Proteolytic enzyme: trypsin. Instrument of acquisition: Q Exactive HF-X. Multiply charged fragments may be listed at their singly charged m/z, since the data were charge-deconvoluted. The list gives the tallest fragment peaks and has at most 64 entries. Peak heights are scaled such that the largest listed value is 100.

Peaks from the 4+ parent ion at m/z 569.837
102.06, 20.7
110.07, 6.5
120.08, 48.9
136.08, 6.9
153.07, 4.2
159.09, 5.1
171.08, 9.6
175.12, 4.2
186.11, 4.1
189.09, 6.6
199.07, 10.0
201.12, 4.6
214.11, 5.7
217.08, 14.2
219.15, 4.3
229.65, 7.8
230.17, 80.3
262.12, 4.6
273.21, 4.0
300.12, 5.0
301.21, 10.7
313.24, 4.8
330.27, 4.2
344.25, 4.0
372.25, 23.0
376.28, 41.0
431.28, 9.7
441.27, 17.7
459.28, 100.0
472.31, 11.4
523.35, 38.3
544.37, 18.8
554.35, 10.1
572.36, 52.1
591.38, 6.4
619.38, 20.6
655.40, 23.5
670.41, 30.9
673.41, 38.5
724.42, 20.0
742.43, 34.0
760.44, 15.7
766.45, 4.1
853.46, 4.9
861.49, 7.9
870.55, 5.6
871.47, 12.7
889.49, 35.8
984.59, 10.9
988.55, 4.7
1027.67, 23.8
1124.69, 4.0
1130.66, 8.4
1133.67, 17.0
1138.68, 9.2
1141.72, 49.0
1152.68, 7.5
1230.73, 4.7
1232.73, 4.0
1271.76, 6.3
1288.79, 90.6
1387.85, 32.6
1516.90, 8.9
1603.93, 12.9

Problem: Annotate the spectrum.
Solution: imm. E (102.06), imm. F (120.08), int TS-H2O (171.08), int TS (189.09), int SE-H2O (199.07), int SI (201.12), int SE (217.08), whole tag (230.17), int FN (262.12), a1 (273.21), b1 (301.21), a2 (344.25), b2 (372.25), y1 (376.28), a3 (431.28), b3-H2O (441.27), b3 (459.28), int NK[TMT6plex] (472.31), y2 (523.35), a4 (544.37), b4-H2O (554.35), b4 (572.36), int FNK[TMT6plex] (619.38), b5-H2O (655.40), y3 (670.41), b5 (673.41), b6-H2O (742.43), b6 (760.44), int FNK[TMT6plex]F (766.45), a7 (861.49), b7-H2O (871.47), b7 (889.49), b8 (988.55), y4 (1027.67), y5-NH3 (1124.69), y5 (1141.72), y6-NH3 (1271.76), y6 (1288.79), y7 (1387.85), y8 (1516.90), y9 (1603.93)

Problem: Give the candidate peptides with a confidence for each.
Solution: [TMT6plex]-AASITSEVFNK[TMT6plex]FFK[TMT6plex] 99%